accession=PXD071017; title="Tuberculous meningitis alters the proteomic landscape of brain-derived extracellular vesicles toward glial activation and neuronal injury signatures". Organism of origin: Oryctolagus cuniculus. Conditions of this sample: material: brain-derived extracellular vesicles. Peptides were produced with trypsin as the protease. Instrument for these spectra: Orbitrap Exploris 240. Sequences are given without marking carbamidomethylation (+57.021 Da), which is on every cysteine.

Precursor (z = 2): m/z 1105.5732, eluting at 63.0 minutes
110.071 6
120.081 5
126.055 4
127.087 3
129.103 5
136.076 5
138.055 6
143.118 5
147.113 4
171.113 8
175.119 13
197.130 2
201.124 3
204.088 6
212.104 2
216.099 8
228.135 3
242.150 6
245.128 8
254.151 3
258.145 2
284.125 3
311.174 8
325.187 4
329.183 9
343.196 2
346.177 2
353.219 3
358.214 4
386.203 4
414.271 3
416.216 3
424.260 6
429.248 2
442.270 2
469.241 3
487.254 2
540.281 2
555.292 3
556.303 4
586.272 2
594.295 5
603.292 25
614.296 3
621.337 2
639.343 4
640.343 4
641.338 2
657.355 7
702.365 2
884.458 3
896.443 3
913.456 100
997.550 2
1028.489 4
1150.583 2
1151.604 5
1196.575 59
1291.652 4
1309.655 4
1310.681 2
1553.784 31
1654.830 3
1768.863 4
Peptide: AVASLNTPFIPADPNVPAMER
P(correct): 99%
Could also be: none in contention
PTMs: none
Elemental formula: C98H156N26O30S
Mass error: +5.3 ppm
Bonds covered: 13 of 20
Source protein: ADAM metallopeptidase domain 2 (ADAM2, A0A5F9DME9)
Organism: Oryctolagus cuniculus
Measured neutral mass: 2209.132 Da
Residues whose order the peaks leave open: A1-V2, P8-F9, P11-A12, P14-N15, P17-E20
Ion assignments: 913.456 (y8); 1196.575 (y11); 1553.784 (y14); 603.292 (y5); 175.119 (y1); 329.183 (b4); 311.174 (b4-H2O); 245.128 (int(PF)); 171.113 (b2); 216.099 (int(NT)); 657.355 (b7); 242.150 (b3); 424.260 (b5-H2O); 120.081 (imm. F); 143.118 (a2); 556.303 (b6); 386.203 (int(ASLN)); 1309.655 (y12); 1768.863 (y16); 1028.489 (y9); 639.343 (b7-H2O); 358.214 (int(PFI)); 1291.652 (y12-H2O); 284.125 (int(PAD)); 884.458 (b9-NH3); 1654.830 (y15); 416.216 (int(SLNT)); 896.443 (y8-NH3); 414.271 (a5); 201.124 (int(SL)); 228.135 (int(LN)); 429.248 (int(FIPA)); 258.145 (int(VAS)); 997.550 (b10-NH3); 586.272 (y5-NH3); 702.365 (y6); 346.177 (int(TPF)); 197.130 (int(VP)); 212.104 (int(PN)); 442.270 (b5)